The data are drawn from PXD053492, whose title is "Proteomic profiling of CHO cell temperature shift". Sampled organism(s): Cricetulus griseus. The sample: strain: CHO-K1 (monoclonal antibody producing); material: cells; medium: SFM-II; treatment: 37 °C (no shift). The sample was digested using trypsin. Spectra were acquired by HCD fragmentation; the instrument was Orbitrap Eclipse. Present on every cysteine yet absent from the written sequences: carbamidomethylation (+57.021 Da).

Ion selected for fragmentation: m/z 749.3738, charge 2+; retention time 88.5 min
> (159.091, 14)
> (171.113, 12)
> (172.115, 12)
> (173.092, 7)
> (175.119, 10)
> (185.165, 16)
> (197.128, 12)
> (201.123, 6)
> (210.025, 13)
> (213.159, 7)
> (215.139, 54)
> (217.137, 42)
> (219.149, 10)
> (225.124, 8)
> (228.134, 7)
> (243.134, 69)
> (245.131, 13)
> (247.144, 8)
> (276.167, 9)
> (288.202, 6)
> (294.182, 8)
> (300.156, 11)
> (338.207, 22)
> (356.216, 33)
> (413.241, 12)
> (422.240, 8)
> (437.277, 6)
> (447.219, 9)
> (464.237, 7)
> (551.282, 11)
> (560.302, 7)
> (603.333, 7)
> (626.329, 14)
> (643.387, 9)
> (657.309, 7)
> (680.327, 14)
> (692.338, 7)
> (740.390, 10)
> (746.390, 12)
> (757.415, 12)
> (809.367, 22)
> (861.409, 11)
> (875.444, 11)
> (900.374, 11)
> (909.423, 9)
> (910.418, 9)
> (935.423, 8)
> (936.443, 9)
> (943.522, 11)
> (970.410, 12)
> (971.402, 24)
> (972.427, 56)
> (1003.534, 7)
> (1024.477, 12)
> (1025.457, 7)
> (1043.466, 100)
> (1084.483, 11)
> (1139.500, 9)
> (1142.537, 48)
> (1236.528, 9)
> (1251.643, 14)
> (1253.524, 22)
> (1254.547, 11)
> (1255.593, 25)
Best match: ELLVAYEEEQFK (confidence 99%)
Mods: none | Formula: C69H104N14O23 | Precursor error: -4.6 ppm | Explained intensity: 49%
Fragment ions: 294.182 -> y2; 422.240 -> y3; 551.282 -> y4; 680.327 -> y5; 809.367 -> y6; 972.427 -> y7; 1043.466 -> y8; 1142.537 -> y9; 243.134 -> b2; 356.216 -> b3; 1025.457 -> y8-H2O; 225.124 -> b2-H2O; 338.207 -> b3-H2O; 437.277 -> b4-H2O; 215.139 -> a2; 171.113 -> int(VA); 185.165 -> int(LV-CO); 213.159 -> int(LV)